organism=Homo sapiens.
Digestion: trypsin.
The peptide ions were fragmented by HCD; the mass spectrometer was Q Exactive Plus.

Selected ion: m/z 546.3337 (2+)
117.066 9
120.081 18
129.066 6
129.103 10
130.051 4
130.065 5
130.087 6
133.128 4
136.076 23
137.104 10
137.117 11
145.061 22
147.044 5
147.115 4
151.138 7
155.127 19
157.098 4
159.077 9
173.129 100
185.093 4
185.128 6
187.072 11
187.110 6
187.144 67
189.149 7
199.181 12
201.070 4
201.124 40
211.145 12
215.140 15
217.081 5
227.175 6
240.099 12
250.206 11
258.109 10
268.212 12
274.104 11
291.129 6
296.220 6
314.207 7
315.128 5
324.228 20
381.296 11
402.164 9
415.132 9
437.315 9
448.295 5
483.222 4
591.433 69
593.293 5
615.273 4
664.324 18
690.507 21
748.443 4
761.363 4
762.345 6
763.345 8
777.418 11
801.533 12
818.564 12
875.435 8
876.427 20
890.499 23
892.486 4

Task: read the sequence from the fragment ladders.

The neutral mass is 1090.653 Da for the 2+ precursor at m/z 546.3337.

y series, reading in from the C-terminus, initial value water plus a proton (19.018):
y1 155.127: +136.109 = K(+8.01)
y2 268.212: +113.085 = L/I
y3 381.296: +113.084 = L/I
y5 591.433: +210.137 = a gap, perhaps L/I + P
y6 690.507: +99.074 = V
y7 818.564: +128.057 = Q
Difference between MH+ and the last y ion: 273.10 = a gap, perhaps S + W

We read the b series from the N-terminus, starting from a proton (1.007):
b2 145.061: +144.054 = a gap, perhaps G + S
b3 274.104: +129.043 = E
b4 402.164: +128.060 = Q

Combined: [gap 144.054]EQV[gap 210.137]LLK[Label:13C(6)15N(2)]. These steps give only the mass of each gap. L is written for L/I.

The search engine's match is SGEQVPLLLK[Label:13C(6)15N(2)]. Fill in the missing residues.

SG weighs 144.053, for the gap of 144.054.
PL weighs 210.137, for the gap of 210.137.
Whole peptide: calculated 1090.648 Da, measured 1090.653.

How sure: 0.99
Ion assignments:
117.066  a2
137.117  y1-H2O
145.061  b2
155.127  y1
268.212  y2
274.104  b3
296.220  y5^2
315.128  internal-GEQ
324.228  internal-PLL
381.296  y3
402.164  b4
437.315  internal-PLLL
483.222  b5-H2O
591.433  y5
690.507  y6
801.533  y7-NH3
818.564  y7